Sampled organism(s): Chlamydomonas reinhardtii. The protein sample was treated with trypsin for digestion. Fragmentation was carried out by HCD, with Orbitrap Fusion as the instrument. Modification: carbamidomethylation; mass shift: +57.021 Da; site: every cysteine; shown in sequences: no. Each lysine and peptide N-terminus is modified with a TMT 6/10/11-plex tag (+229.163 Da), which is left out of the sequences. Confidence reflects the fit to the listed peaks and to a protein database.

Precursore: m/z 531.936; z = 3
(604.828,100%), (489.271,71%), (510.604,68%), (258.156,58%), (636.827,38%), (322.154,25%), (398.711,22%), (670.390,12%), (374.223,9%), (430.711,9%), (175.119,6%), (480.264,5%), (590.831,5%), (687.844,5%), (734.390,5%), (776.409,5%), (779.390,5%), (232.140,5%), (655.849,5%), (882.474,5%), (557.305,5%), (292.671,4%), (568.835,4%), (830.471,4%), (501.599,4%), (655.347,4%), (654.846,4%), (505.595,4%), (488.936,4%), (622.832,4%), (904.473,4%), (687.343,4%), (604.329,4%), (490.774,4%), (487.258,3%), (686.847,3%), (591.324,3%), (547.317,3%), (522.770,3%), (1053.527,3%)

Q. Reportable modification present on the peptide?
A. Yes: oxidation on M1 and oxidation on M10.

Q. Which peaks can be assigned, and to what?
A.
* 175.119 = y1
* 322.154 = y2
* 734.390 = y6
* 430.711 = b5++
* 487.258 = b6++
* 522.770 = b7++
* 636.827 = b9++
* 258.156 = y2-CH4SO
* 557.305 = y5-CH4SO
* 670.390 = y6-CH4SO
* 882.474 = y8-CH4SO
* 510.604 = precursor-CH4SO+++

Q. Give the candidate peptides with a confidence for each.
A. M[Oxidation]DRPDLAIDM[Oxidation]R
Match confidence: firm, 99%